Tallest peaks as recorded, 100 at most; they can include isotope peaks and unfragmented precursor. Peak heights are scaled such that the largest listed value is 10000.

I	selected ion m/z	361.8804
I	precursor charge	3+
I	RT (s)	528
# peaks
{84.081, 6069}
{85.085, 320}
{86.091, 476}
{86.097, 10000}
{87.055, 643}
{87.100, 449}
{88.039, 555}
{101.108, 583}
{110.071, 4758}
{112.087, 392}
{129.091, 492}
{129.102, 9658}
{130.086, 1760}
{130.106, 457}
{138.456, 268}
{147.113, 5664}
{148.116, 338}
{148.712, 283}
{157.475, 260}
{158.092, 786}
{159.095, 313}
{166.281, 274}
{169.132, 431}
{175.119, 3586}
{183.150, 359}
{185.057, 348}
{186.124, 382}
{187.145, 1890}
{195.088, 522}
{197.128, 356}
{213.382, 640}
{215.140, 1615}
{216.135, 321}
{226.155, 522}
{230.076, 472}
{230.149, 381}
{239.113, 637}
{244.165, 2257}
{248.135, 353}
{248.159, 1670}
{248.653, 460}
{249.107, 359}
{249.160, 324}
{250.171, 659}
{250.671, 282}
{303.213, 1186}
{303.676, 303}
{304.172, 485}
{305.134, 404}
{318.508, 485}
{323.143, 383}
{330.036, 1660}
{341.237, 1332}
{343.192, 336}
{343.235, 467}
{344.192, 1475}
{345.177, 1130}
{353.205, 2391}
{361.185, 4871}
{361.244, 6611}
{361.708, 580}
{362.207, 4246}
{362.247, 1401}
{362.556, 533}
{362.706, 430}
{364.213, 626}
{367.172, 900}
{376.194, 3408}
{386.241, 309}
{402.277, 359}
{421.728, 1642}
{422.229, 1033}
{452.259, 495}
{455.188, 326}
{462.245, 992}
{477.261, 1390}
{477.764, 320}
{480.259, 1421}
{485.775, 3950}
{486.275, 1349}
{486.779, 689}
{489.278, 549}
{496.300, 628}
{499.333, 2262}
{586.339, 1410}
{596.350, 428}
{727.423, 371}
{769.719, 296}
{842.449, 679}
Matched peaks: 175.119 y1, 303.213 y2, 402.277 y3, 499.333 y4, 250.171 y4++, 727.423 y6, 364.213 y6++, 842.449 y7, 421.728 y7++, 485.775 y8++, 158.092 y1-NH3, 596.350 y5-NH3, 477.261 y8-NH3++, 84.081 imm(K-NH3), 86.097 imm(L/I), 87.055 imm(N), 88.039 imm(D), 101.108 imm(K), 112.087 imm(R-NH3), 85.085 imm(K-NH3) isotope, 87.100 imm(L/I) isotope, 250.671 y4++ isotope, 422.229 y7++ isotope, 477.764 y8-NH3++ isotope, 486.275 y8++ isotope, 486.779 y8++ 2nd isotope
Top hit: IKDNNPVKR
Assignment confidence: 0.99
Modified residues: none; Precursor mass error: -0.2 ppm; Matched intensity: 34%; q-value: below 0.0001

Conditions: Biological source: Maribacter sp. MAR_2009_72. Conditions of this sample: strain: MAR_2009_72 (DSM 29384); material: cells; medium: HaHa_100V with 0.3 g/L casamino acids; treatment: galactose; dose: 2 g/L; time: harvest at OD600 0.25. Digestion enzyme: trypsin. These are HCD spectra acquired on Q Exactive HF.